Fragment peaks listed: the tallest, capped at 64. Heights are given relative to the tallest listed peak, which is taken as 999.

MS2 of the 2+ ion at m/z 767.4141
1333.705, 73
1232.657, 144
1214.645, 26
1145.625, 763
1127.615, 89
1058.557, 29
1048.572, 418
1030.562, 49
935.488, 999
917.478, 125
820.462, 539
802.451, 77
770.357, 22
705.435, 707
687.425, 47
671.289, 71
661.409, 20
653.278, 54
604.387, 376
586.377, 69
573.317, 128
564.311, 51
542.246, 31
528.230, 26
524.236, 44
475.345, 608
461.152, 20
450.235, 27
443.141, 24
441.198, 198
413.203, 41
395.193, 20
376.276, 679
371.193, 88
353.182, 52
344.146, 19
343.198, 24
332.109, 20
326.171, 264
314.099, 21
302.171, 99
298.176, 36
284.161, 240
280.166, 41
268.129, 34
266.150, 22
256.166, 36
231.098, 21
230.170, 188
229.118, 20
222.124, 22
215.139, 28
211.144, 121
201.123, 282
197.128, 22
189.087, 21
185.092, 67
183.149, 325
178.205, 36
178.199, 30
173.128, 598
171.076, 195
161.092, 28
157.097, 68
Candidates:
1. SLTSPLDDTEVK(tmt) (prob. 99%)
Monoisotopic mass: 1532.8137 Da
Precursor mass error: -0.0 ppm
Intensity explained: 95%
Bond coverage: 10 of 11
From protein: Vesicle-associated membrane protein-associated protein B (Vapb, Q9QY76)
Location: 156-167
Organism: Mus musculus
Fragment assignments:
  157.097 internal SP-CO
  161.092 internal TS-CO
  171.076 internal TS-H2O
  173.128 a2
  183.149 internal PL-CO
  185.092 internal SP
  189.087 internal TS
  197.128 internal LT-H2O
  201.123 b2
  211.144 internal PL
  215.139 internal LT
  229.118 internal LD
  230.170 tag ion
  231.098 internal TE
  280.166 internal SPL-H2O
  284.161 b3-H2O
  298.176 internal SPL
  302.171 b3
  314.099 internal DDT-H2O
  326.171 internal PLD
  332.109 internal DDT
  344.146 internal LDD
  371.193 b4-H2O
  376.276 y1
  413.203 internal SPLD
  441.198 internal PLDD
  461.152 internal DDTE
  475.345 y2
  542.246 internal PLDDT
  564.311 y8-H2O(2+)
  573.317 y8(2+)
  586.377 y3-H2O
  604.387 y3
  671.289 internal PLDDTE
  687.425 y4-H2O
  705.435 y4
  802.451 y5-H2O
  820.462 y5
  917.478 y6-H2O
  935.488 y6
  1030.562 y7-H2O
  1048.572 y7
  1127.615 y8-H2O
  1145.625 y8
  1214.645 y9-H2O
  1232.657 y9
  1333.705 y10

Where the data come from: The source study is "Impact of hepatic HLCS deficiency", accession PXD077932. Sample from Mus musculus. Sample details: run type: fraction series; material: liver; genotype: Hlcs floxed; time: 24 h fasted; tmt mix: eGFP-injected control and iCre-injected Hlcs liver knockout; fraction: 10. Proteins were digested with trypsin. The measurements used Orbitrap Fusion Lumos as the mass spectrometer and HCD for fragmentation.